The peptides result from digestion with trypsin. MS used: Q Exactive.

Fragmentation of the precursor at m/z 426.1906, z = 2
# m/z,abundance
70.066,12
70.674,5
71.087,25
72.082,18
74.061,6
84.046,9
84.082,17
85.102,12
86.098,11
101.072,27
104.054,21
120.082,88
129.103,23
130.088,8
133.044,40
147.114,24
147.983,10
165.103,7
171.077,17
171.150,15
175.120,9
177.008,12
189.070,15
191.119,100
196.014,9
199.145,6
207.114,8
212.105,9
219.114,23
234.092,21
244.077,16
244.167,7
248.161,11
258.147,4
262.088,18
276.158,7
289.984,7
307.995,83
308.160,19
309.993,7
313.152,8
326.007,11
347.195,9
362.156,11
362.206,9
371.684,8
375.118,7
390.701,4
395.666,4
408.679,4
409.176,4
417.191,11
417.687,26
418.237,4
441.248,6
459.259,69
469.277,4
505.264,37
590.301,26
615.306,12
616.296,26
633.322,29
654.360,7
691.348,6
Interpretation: C(cam)TMPNTK
Match confidence: 0.99
Monoisotopic mass: 850.3677 Da; Share of listed intensity explained: 32%; Cleavages seen: 6 of 6; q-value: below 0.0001; Precursor neutral mass: 850.367 Da; Order not shown by the fragments: none
Ions assigned:
459.259,y4
133.044,a1
590.301,y5
147.114,y1
129.103,y1-H2O
234.092,a2
104.054,M immonium
262.088,b2
84.082,K-NH3 immonium
244.077,b2-H2O
70.066,P immonium
248.161,y2
417.191,precursor-H2O(2+)
362.206,y3
313.152,internal PNT
130.088,y1-NH3
375.118,b3-H2O
691.348,y6
441.248,y4-H2O
74.061,T immonium